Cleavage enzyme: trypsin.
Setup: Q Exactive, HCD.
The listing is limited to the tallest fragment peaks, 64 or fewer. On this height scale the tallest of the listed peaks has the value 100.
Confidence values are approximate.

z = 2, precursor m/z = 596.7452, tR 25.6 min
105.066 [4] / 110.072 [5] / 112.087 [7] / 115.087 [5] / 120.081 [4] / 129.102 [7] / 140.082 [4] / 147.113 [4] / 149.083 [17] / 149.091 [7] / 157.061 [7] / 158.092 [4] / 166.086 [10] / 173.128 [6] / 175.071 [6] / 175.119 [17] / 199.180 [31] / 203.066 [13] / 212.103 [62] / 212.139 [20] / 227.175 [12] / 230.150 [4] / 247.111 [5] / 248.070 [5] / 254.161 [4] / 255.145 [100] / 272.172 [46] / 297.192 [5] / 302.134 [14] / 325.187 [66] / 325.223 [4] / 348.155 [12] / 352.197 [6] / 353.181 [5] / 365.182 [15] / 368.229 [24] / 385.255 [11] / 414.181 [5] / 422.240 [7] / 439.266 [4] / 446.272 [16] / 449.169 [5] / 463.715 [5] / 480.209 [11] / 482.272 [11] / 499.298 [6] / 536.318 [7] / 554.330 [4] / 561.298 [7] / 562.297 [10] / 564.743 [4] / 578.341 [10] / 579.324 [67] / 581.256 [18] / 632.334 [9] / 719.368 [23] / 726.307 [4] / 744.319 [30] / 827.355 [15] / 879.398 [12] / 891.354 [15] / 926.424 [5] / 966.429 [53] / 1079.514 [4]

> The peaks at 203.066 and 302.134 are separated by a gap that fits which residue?
It works out to 99.068, which fits valine (V) (residue mass 99.068).

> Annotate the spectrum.
129.102 y1-H2O; 147.113 y1; 175.071 a2; 203.066 b2; 302.134 b3; 348.155 y2-NH3; 365.182 y2; 449.169 b4; 480.209 y3; 564.743 precursor-CH4SO 2+; 581.256 y4; 726.307 y5-H2O; 744.319 y5; 827.355 y6-CH4SO; 891.354 y6; 926.424 y7-CH4SO

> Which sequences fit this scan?
SDVM(ox)YTDW(diox)K
Probability: 90%